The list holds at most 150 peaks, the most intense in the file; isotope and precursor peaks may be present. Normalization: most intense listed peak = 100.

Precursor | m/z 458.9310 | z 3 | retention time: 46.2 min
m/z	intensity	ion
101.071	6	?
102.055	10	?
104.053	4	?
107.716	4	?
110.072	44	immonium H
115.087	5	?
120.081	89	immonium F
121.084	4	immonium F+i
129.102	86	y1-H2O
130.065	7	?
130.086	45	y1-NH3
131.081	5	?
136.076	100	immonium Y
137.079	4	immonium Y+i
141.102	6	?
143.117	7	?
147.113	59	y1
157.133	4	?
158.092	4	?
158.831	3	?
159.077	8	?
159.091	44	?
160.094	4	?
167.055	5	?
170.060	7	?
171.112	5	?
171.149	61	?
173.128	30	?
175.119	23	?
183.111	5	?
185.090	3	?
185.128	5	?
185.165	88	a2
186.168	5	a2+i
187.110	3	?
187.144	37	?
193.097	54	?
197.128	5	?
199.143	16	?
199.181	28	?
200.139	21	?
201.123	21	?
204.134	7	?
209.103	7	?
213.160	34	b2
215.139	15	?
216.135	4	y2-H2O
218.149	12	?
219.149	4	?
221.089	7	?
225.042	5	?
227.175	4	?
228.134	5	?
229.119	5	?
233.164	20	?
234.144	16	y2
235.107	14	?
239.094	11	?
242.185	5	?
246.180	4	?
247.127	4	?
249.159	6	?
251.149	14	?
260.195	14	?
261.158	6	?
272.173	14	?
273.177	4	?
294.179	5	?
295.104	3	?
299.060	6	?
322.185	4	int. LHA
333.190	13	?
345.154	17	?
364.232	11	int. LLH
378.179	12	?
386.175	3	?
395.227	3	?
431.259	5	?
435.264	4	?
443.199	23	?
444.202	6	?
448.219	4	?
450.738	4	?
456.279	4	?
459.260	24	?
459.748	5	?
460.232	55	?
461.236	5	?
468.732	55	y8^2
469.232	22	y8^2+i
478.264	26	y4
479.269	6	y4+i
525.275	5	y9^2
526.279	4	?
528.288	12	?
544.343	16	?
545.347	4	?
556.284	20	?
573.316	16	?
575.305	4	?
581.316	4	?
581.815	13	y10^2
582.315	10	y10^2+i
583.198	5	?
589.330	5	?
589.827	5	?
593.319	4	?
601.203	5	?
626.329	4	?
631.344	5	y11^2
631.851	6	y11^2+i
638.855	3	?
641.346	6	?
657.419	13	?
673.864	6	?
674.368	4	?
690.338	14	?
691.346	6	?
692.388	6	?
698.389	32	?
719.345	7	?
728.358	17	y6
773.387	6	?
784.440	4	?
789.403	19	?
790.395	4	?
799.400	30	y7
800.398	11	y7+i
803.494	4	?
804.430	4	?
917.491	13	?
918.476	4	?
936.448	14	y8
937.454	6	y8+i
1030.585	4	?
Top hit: LVLLHASYPFSK (low, 50%) / IVLLHASYPFSK (low, 50%)
Observed mass: 1373.771 Da

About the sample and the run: Proteolysis: trypsin. The mass spectrometer used for acquisition was Q Exactive HF.